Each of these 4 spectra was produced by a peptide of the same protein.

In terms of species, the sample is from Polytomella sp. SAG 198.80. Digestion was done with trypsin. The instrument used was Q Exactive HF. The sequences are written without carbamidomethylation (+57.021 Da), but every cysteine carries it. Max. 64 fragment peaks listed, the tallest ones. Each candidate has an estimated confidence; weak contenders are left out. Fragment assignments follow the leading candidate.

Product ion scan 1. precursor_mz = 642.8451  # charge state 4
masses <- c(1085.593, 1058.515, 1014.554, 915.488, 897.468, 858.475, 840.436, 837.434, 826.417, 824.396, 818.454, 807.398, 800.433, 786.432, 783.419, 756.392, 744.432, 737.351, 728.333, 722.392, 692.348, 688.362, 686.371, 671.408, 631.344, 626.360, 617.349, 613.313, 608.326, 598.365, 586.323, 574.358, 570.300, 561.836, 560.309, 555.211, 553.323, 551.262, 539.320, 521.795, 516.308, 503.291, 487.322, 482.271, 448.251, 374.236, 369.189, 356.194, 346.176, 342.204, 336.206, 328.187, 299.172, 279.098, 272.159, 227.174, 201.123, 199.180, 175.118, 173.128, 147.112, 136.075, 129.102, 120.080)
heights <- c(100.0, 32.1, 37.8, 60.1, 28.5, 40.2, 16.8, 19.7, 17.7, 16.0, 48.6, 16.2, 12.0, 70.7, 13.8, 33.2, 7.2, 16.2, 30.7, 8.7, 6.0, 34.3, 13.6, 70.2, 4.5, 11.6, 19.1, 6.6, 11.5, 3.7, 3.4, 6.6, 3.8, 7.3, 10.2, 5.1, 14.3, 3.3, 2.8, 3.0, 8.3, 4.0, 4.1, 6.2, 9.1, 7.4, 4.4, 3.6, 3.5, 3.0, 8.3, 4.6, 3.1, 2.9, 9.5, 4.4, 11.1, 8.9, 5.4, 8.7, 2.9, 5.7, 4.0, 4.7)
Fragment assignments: 147.11 is y1, 374.24 is y4, 487.32 is y5, 574.36 is y6, 671.41 is y7, 336.21 is y7^2+, 786.43 is y8, 837.43 is y16^2+, 369.19 is b3, 482.27 is b4, 448.25 is b8^2+, 299.17 is b8^3+, 553.32 is b10^2+, 617.35 is b11^2+, 756.39 is b13^2+, 129.10 is y1-H2O, 826.42 is b15-H2O^2+, 272.16 is int ASI, 136.08 is imm. Y
Proposed peptide: RPDIKVEGPLQYDASIDPSIAGVK, probability 99%

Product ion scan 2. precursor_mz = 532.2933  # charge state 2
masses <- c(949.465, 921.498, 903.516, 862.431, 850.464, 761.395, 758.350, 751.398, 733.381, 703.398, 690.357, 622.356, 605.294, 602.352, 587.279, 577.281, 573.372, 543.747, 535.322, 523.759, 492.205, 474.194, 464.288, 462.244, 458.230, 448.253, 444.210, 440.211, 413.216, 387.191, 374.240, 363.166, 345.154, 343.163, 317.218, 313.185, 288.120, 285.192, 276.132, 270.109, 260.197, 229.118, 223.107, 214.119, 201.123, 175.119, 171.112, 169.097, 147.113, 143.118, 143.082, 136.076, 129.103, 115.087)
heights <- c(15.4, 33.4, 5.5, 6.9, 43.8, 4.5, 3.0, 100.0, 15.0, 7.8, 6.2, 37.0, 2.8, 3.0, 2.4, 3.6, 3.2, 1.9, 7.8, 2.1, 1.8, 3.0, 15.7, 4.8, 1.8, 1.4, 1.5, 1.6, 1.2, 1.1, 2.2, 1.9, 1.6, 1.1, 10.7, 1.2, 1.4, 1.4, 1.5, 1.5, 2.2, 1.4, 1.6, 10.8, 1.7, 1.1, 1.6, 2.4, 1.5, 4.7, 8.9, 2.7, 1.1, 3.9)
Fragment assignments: 147.11 is y1, 260.20 is y2, 317.22 is y3, 464.29 is y4, 535.32 is y5, 622.36 is y6, 751.40 is y7, 850.46 is y8, 921.50 is y9, 143.08 is b2, 214.12 is b3, 313.19 is b4, 129.10 is y1-H2O, 733.38 is y7-H2O, 115.09 is a2, 285.19 is a4, 143.12 is int AV-CO, 171.11 is int AV, 201.12 is int VE-CO, 229.12 is int VE, 270.11 is int ESA-H2O, 276.13 is int AFG, 288.12 is int ESA, 363.17 is int SAFG
Proposed peptide: AAAVESAFGLK, probability 99%

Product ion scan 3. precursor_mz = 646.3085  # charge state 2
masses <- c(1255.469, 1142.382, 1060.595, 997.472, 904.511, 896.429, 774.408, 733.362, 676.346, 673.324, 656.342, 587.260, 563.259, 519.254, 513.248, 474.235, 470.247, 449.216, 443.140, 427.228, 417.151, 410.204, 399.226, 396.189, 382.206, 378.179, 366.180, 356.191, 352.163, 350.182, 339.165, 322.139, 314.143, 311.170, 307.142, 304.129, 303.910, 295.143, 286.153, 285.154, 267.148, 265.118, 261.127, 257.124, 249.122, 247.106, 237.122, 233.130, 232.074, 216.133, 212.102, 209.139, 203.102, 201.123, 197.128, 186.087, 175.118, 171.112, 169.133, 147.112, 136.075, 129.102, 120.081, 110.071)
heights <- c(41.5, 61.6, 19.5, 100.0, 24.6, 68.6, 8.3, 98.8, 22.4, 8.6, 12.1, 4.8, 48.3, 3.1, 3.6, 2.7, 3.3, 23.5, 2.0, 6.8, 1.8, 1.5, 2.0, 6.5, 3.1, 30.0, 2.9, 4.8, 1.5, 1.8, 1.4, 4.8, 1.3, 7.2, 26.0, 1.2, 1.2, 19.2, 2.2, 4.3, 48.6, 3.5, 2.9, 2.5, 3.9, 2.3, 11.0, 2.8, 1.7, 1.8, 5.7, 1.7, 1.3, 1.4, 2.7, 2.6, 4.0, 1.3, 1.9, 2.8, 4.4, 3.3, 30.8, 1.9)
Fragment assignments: 147.11 is y1, 307.14 is y2, 378.18 is y3, 449.22 is y4, 563.26 is y5, 676.35 is y6, 733.36 is y7, 896.43 is y8, 997.47 is y9, 295.14 is b2, 396.19 is b3, 129.10 is y1-H2O, 267.15 is a2, 171.11 is int GI, 186.09 is int NA, 232.07 is int AC, 237.12 is int TY-CO, 247.11 is int TY-H2O, 249.12 is int FT, 257.12 is int NAA, 265.12 is int TY, 285.15 is int GIN, 304.13 is int TYG-H2O, 322.14 is int TYG, 356.19 is int GINA, 417.15 is int NAAC, 120.08 is imm. F, 136.08 is imm. Y
Proposed peptide: FFTYGINAACK, probability 99%

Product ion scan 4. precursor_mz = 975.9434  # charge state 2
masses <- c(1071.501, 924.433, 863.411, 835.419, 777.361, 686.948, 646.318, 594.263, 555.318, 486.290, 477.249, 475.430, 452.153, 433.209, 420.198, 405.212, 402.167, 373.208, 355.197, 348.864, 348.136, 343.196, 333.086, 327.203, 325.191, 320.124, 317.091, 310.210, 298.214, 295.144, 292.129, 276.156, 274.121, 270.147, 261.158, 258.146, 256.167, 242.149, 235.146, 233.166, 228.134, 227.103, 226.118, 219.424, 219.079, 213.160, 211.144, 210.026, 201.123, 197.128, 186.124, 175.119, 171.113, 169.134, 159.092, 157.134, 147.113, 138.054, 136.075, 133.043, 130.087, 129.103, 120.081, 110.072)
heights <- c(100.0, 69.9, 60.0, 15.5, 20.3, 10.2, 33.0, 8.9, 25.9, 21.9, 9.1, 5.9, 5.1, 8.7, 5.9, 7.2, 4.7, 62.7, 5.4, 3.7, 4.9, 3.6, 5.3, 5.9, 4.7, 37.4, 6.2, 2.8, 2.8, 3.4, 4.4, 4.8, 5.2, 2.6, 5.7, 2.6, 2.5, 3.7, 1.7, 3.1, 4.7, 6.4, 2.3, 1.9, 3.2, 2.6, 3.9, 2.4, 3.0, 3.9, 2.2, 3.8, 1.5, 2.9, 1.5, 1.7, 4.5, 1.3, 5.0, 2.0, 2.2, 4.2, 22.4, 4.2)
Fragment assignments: 147.11 is y1, 276.16 is y2, 373.21 is y3, 486.29 is y4, 646.32 is y5, 777.36 is y6, 924.43 is y7, 1071.50 is y8, 320.12 is b3, 433.21 is b4, 129.10 is y1-H2O, 130.09 is y1-NH3, 258.15 is y2-H2O, 355.20 is y3-H2O, 292.13 is a3, 405.21 is a4, 201.12 is int SI, 211.14 is int LP, 227.10 is int PE, 233.17 is int FL-CO, 261.16 is int FL, 274.12 is int LC, 295.14 is int FF, 120.08 is imm. F, 133.04 is imm. C(cam)
Proposed peptide: GDFLCSSIFFMCLPEK, probability 99%

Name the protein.
Phosphate acetyltransferase (PPAR00522_LOCUS16379, A0A7S0VCB8, Polytomella parva).

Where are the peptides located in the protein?
AAAVESAFGLK (80-90), FFTYGINAACK (254-264), GDFLCSSIFFMCLPEK (397-412), RPDIKVEGPLQYDASIDPSIAGVK (480-503).

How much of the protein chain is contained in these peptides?
They cover 11% of the protein, 62 of its 583 residues.